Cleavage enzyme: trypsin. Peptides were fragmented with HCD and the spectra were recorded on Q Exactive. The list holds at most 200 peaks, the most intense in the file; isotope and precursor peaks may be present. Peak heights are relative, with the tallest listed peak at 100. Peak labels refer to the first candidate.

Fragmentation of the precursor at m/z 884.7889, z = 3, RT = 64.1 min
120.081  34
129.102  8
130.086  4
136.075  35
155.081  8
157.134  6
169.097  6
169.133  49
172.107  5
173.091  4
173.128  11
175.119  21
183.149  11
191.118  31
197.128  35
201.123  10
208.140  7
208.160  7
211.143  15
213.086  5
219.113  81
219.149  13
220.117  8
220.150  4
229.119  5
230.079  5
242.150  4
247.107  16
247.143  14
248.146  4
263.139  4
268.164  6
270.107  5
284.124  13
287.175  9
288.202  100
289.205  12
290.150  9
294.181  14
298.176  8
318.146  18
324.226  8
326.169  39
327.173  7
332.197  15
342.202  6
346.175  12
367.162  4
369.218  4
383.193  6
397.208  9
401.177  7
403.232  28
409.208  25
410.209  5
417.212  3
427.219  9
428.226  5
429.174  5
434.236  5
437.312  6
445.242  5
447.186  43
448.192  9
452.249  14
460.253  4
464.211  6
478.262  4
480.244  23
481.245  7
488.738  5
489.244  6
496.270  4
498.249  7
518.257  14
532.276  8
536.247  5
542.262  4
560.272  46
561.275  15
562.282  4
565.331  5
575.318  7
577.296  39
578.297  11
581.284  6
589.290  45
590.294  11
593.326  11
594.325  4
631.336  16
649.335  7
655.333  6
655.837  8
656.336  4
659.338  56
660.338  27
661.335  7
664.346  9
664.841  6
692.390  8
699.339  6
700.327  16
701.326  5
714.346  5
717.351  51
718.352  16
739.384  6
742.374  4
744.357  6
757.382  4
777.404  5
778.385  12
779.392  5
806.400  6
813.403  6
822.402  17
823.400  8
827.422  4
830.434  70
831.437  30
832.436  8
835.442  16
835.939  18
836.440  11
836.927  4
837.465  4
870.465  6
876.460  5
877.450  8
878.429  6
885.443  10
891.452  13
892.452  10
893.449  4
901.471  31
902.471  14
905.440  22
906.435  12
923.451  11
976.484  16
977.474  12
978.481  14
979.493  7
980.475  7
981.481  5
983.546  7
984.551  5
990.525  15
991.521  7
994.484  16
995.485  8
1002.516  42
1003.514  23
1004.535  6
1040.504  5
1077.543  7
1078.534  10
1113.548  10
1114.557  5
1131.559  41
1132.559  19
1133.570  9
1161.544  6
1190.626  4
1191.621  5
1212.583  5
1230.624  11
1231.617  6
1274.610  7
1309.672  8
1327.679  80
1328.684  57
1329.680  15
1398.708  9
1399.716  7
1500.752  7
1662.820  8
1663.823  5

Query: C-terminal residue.
Arginine, symbol R.

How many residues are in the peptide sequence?
Length: 24 residues.

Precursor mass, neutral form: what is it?
2651.345 Da = 3 × (m/z − 1.00728).

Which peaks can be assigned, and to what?
Imm-F (120.081) | Imm-Y (136.075) | internal-PG (155.081) | internal-AP (169.097) | internal-PV-CO (169.133) | internal-TA (173.091) | y1 (175.119) | internal-IP-CO (183.149) | a2 (191.118) | internal-PV (197.128) | internal-VE-CO (201.123) | internal-IP (211.143) | b2 (219.113) | b2 M+1 (220.117) | internal-VE (229.119) | internal-LQ (242.150) | internal-VY (263.139) | internal-IPG (268.164) | y2 (288.202) | y2 M+1 (289.205) | internal-PGY (318.146) | internal-PVE (326.169) | internal-PVE M+1 (327.173) | b3 (332.197) | internal-ELV (342.202) | internal-APVE (397.208) | y3 (403.232) | internal-PVET (427.219) | internal-PVET M+1 (428.226) | internal-PGYE (447.186) | internal-PGYE M+1 (448.192) | y4 (518.257) | internal-PGYEL (560.272) | internal-PGYEL M+1 (561.275) | internal-PGYEL M+2 (562.282) | y5 (589.290) | y5 M+1 (590.294) | b6 (649.335) | y12-H2O++ (655.333) | y12-NH3++ (655.837) | y12-NH3++ M+1 (656.336) | internal-PGYELV (659.338) | internal-PGYELV M+1 (660.338) | internal-PGYELV M+2 (661.335) | y12++ (664.346) | y12++ M+1 (664.841) | y6-H2O (699.339) | y6-NH3 (700.327) | y6-NH3 M+1 (701.326) | y6 (717.351) | y6 M+1 (718.352) | b7 (778.385) | b7 M+1 (779.392) | y7-NH3 (813.403) | y7 (830.434) | y7 M+1 (831.437) | y7 M+2 (832.436) | b8 (891.452) | b8 M+1 (892.452) | b8 M+2 (893.449) | y8 (901.471) | y8 M+1 (902.471) | b9 (990.525) | b9 M+1 (991.521) | y9 (1002.516) | y9 M+1 (1003.514) | y10-H2O (1113.548) | y10-H2O M+1 (1114.557) | y10 (1131.559) | y10 M+1 (1132.559) | y10 M+2 (1133.570) | y11 (1230.624) | y11 M+1 (1231.617) | y12-H2O (1309.672) | y12 (1327.679) | y12 M+1 (1328.684) | y12 M+2 (1329.680) | y13 (1398.708) | y13 M+1 (1399.716) | y15 (1662.820) | y15 M+1 (1663.823)

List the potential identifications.
FAIPGYELVYTAPVETALQADDLR
Match probability: 0.99

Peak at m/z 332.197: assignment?
The ion b3 gives the peak at m/z 332.197; it corresponds to the first 3 residues (FAI), charge 1+.

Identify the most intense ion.
m/z 288.202: y2, the last 2 residues (LR), charge 1+.